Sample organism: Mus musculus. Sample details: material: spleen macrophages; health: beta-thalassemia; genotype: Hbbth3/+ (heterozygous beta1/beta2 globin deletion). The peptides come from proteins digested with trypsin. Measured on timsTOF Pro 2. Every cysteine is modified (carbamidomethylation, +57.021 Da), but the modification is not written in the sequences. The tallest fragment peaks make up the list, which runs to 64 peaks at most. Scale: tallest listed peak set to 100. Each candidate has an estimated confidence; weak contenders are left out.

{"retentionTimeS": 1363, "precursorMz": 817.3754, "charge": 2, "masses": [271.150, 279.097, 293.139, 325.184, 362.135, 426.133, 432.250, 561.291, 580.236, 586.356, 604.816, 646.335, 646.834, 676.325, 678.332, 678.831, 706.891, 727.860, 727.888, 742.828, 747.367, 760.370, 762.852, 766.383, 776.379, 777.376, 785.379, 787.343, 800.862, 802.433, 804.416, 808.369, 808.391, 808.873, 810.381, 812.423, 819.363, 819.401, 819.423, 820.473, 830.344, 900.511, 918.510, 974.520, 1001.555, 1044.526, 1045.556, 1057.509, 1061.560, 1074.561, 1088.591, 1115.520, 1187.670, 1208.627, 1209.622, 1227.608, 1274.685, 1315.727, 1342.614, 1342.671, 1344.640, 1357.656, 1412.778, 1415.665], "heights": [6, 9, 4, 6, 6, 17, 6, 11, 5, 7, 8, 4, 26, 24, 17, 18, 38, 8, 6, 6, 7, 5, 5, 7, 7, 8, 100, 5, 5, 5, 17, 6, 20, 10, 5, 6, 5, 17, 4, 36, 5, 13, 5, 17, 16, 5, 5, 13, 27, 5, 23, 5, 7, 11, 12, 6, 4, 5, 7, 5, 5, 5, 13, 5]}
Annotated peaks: 432.250 = y_4, 561.291 = y_5, 676.325 = y_6, 804.416 = y_7, 974.520 = y_9, 1061.560 = y_10, 1208.627 = y_11, 604.816 = y_11²⁺, 678.332 = y_12²⁺, 279.097 = b_2, 426.133 = b_3, 830.344 = b_7, 1044.526 = y_10-NH3, 646.335 = y_12-CH4SO²⁺, 362.135 = b_3-CH4SO, 785.379 = p-CH4SO²⁺, 808.369 = p-H2O²⁺, 808.873 = p-NH3²⁺, 678.831 = y_12²⁺ isotope, 1209.622 = y_11 isotope
Candidate: DYM(+15.99)FSGLKDETVGR (confidence 99%)
Modifications: oxidation on M3 | Error: -5.6 ppm | Backbone bonds with an ion: 8 of 13 | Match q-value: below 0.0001 | Protein match: Protein XRP2 (Rp2, Q9EPK2) | Position in protein: 36-49 | Neutral mass: 1632.736 Da | Residues whose order the peaks leave open: D1-Y2, G6-L7, T11-R14